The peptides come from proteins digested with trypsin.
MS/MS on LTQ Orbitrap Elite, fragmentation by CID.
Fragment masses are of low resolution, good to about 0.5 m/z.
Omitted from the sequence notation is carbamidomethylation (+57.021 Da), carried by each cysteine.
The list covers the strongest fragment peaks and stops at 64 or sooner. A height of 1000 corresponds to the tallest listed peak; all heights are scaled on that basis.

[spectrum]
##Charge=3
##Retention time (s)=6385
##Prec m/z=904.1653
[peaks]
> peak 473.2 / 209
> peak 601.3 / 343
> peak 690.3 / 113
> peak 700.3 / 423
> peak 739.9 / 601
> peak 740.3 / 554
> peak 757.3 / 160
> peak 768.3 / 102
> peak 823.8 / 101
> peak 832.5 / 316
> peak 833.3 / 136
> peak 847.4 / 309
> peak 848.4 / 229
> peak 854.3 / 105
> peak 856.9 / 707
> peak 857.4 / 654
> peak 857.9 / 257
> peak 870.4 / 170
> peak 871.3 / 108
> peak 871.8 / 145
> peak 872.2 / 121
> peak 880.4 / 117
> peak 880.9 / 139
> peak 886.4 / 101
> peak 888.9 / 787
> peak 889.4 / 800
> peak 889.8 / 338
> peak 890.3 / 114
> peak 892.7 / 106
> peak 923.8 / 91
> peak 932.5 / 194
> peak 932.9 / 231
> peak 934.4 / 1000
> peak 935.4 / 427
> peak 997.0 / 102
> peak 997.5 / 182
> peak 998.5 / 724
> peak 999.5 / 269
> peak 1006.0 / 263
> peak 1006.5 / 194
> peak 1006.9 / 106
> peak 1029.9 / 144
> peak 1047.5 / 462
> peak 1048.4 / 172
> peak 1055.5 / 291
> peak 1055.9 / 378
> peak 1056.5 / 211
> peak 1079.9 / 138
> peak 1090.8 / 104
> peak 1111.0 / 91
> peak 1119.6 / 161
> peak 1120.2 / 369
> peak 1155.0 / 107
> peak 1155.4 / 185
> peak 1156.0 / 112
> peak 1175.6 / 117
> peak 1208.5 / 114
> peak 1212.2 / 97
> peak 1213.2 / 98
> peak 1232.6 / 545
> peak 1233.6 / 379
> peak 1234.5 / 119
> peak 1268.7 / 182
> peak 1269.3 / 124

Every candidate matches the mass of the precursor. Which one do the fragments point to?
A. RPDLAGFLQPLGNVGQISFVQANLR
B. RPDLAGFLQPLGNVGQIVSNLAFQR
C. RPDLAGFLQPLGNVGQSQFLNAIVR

RPDLAGFLQPLGNVGQISFVQANLR, listed as A. Number of matched b and y ions: 26 for A, 16 for B and 14 for C.

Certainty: 99%
Explained peaks: y4 at 473.2, y5 at 601.3, y6 at 700.3, y7 at 847.4, y8 at 934.4, y9 at 1047.5, y10 at 1175.6, y11 at 1232.6, y16²⁺ at 856.9, y20²⁺ at 1079.9, b7 at 757.3, b8 at 870.4, b9 at 998.5, b11 at 1208.5, b13²⁺ at 690.3, b14²⁺ at 739.9, b15²⁺ at 768.3, b16²⁺ at 832.5, b17²⁺ at 889.4, b18²⁺ at 932.5, b19²⁺ at 1006.0, b20²⁺ at 1055.9, b21²⁺ at 1119.6, b22²⁺ at 1155.0, b23²⁺ at 1212.2, b19-H2O²⁺ at 997.0, b24²⁺ or y24-H2O²⁺ at 1268.7, b8+i at 871.3, y8+i at 935.4, b9+i at 999.5, y9+i at 1048.4, y11+i at 1233.6